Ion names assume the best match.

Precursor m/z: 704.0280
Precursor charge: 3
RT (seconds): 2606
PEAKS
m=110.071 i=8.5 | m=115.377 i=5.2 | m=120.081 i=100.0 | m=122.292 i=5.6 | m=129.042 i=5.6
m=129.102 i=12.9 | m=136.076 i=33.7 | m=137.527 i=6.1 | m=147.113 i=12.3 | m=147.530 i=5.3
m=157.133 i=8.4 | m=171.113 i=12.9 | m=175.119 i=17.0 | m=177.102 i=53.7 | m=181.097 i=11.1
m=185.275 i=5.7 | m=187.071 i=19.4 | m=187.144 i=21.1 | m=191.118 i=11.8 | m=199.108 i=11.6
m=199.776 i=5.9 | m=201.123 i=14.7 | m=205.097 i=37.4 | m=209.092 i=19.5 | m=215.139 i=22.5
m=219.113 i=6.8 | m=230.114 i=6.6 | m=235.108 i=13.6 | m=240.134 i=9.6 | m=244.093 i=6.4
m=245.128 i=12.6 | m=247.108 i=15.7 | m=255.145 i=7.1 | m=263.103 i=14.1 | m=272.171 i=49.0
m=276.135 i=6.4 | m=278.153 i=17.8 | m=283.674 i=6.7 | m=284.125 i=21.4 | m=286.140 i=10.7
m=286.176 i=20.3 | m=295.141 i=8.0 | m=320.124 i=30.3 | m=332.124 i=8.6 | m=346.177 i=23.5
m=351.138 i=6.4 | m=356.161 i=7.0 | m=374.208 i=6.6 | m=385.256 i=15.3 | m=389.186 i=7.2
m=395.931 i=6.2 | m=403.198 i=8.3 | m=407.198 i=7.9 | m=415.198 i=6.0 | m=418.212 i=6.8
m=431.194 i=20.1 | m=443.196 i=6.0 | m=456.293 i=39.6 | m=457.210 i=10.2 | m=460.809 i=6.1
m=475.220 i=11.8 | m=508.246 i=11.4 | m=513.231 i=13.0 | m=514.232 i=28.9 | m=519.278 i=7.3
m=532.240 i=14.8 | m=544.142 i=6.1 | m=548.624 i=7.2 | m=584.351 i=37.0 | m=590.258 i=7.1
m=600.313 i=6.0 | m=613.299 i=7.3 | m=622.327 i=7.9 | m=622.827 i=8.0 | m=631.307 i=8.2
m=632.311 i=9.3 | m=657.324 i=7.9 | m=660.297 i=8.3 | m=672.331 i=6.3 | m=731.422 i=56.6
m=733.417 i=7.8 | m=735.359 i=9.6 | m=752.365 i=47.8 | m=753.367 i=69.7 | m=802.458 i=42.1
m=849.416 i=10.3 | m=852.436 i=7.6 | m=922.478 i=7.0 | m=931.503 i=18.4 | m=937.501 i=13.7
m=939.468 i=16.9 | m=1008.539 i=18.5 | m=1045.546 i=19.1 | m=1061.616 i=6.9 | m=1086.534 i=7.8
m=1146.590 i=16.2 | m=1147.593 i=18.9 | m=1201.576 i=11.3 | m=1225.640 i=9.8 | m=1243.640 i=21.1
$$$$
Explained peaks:
m/z 120.08: imm F
m/z 731.42: y6
m/z 272.17: y2
m/z 802.46: y7
m/z 456.29: y4
m/z 584.35: y5
m/z 136.08: imm Y
m/z 1243.64: y11
m/z 431.19: b4-H2O
m/z 187.07: b2
m/z 1045.55: y9
m/z 1147.59: y10 isotope
m/z 931.50: y8
m/z 175.12: y1
m/z 1146.59: y10
m/z 385.26: y3
m/z 532.24: b5-H2O
m/z 513.23: internal PTNEA
m/z 286.14: b3
m/z 849.42: b8-H2O
m/z 1225.64: y11-H2O
m/z 660.30: internal PTNEAF
m/z 631.31: b6-H2O
m/z 622.83: y11(2+) isotope
m/z 622.33: y11(2+)
m/z 255.15: y2-NH3
m/z 418.21: internal AFQA
Peptide: EGVYTVFAPTNEAFQALPR [0.99]
Molecular formula: C97H144N24O29 | Explained intensity: 40% | Bond coverage: 13 of 18 | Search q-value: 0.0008 | Observed mass: 2109.062 Da
Looks chimeric with: GFDFSVPFTEMK [z=2] - y1 147.11, b2 205.10, y2 278.15, b3 320.12, y3 407.20, y4 508.25, y6 752.37

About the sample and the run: Enzymatic digestion was performed using trypsin. The instrument was Q Exactive.